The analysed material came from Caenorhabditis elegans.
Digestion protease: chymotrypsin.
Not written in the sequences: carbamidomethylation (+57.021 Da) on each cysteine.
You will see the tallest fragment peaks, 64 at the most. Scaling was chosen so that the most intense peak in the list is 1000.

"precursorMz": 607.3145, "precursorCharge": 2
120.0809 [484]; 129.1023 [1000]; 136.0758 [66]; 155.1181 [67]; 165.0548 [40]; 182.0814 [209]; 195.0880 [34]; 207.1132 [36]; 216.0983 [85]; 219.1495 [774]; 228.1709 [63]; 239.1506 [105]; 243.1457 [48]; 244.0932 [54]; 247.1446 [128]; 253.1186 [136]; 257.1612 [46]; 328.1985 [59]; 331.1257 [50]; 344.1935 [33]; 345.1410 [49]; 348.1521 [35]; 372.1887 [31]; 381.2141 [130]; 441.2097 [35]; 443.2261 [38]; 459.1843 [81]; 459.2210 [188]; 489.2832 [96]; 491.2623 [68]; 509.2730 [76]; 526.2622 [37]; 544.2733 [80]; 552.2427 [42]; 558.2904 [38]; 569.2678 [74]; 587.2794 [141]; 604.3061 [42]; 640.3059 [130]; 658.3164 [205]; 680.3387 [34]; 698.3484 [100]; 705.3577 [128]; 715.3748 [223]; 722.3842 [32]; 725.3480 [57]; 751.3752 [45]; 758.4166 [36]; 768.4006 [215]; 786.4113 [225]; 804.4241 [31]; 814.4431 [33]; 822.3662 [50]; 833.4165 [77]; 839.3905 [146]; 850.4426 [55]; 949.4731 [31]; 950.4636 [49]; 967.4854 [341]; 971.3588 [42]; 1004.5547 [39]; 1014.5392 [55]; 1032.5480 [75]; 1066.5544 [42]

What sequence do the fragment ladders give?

The neutral mass is 1212.614 Da for the 2+ precursor at m/z 607.3145.

y ions in order from the C-terminus, measured from water plus a proton (19.018):
y1 182.0814: +163.0636 = Y
y2 253.1186: +71.0372 = A
y3 381.2141: +128.0955 = K
y4 509.2730: +128.0589 = Q
y6 725.3480: +216.0750 = a gap (could be D + T, or E + S, in either order)
y7 839.3905: +114.0425 = N
y8 967.4854: +128.0949 = K
y9 1066.5544: +99.0690 = V
The last y ion falls 147.07 short of MH+, which corresponds to F

In the b series, reading runs from the N-terminus and begins at a proton (1.007):
b2 247.1446: +246.1373 = a gap (could be F + V, in either order)
b4 489.2832: +242.1386 = a gap (could be E + L/I, or K + N, in either order)
b6 705.3577: +216.0745 = a gap (could be D + T, or E + S, in either order)
b7 833.4165: +128.0588 = Q
b9 1032.5480: +199.1315 = a gap (could be A + K, in either order)
MH+ less water exceeds the last b ion by 163.06, corresponding to Y

Combined: FVKN[gap 216.0745]QKAY. These steps give only the mass of each gap.

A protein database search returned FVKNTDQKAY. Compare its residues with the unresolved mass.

216.0745 = TD (calculated 216.075)
Whole peptide: calculated 1212.614 Da, measured 1212.614.

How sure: firm
Fragment assignments: [(120.0809, "imm(F)"), (136.0758, "imm(Y)"), (182.0814, "y1"), (216.0983, "internal-NT"), (219.1495, "a2"), (228.1709, "internal-VK"), (243.1457, "internal-KN"), (244.0932, "internal-DQ"), (247.1446, "b2"), (253.1186, "y2"), (257.1612, "internal-QK"), (328.1985, "internal-QKA"), (331.1257, "internal-NTD"), (344.1935, "internal-KNT"), (345.1410, "internal-TDQ"), (372.1887, "internal-DQK"), (381.2141, "y3"), (443.2261, "internal-DQKA"), (459.1843, "internal-NTDQ"), (459.2210, "internal-KNTD"), (489.2832, "b4"), (491.2623, "y4-H2O"), (509.2730, "y4"), (705.3577, "b6"), (725.3480, "y6"), (822.3662, "y7-NH3"), (833.4165, "b7"), (839.3905, "y7"), (949.4731, "y8-H2O"), (950.4636, "y8-NH3"), (967.4854, "y8"), (1004.5547, "a9"), (1014.5392, "b9-H2O"), (1032.5480, "b9"), (1066.5544, "y9")]